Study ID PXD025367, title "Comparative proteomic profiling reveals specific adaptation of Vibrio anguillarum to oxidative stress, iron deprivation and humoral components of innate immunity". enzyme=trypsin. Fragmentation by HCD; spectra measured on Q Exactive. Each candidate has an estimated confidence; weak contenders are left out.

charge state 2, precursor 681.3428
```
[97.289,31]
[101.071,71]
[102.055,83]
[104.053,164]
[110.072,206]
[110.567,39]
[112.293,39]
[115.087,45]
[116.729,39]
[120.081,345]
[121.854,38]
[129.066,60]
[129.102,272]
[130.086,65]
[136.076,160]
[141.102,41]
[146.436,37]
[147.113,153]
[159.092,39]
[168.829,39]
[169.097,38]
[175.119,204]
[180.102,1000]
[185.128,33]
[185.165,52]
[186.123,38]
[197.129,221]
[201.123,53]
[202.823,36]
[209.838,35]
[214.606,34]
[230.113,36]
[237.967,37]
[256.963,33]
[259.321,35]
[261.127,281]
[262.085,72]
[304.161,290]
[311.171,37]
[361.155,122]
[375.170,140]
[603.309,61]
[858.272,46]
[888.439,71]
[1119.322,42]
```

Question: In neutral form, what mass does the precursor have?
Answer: The expression (m/z − 1.00728) × 2 evaluates to 1360.671 Da.

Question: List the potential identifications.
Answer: IM(ox)NVLGDAIDER - confident, 99%

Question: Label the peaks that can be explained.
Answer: y2 (304.16), b2 (261.13), b2-CH4SO (197.13), y1 (175.12), Imm-M (104.05), b3 (375.17), int M(ox)NV (361.16), Imm-E (102.06), y8 (888.44), y5 (603.31), b3-CH4SO (311.17)

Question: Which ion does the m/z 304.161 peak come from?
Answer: The ion y2 gives the peak at m/z 304.161; it corresponds to the last 2 residues (ER), charge 1+.

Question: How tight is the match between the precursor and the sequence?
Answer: Calculated m/z 681.3401 implies an error of +3.9 ppm.